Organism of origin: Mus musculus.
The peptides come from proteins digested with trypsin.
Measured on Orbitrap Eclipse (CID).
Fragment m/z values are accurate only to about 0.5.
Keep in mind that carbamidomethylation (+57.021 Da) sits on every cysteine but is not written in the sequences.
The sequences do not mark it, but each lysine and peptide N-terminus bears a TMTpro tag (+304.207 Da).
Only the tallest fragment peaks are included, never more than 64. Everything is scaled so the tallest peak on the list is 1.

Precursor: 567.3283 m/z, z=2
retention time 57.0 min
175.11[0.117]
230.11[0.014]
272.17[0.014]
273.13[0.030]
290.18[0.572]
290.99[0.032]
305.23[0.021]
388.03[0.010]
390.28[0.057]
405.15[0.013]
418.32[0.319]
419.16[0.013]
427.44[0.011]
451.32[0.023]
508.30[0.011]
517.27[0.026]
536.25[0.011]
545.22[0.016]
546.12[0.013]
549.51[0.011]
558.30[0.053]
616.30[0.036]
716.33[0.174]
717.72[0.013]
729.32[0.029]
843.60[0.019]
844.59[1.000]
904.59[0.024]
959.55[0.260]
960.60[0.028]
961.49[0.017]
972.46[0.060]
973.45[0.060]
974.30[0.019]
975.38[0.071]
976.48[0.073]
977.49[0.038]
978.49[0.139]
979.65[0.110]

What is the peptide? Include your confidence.
LPTLDDR
Confidence in the match: 0.99

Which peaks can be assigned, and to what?
b5 = 844.59 | y2 = 290.18 | b1 = 418.32 | b6 = 959.55 | y6 = 716.33 | y1 = 175.11 | a1 = 390.28 | precursor-H2O++ = 558.30 | b3 = 616.30 | y2-NH3 = 273.13 | b6 13C = 960.60 | b1 13C = 419.16 | y3 = 405.15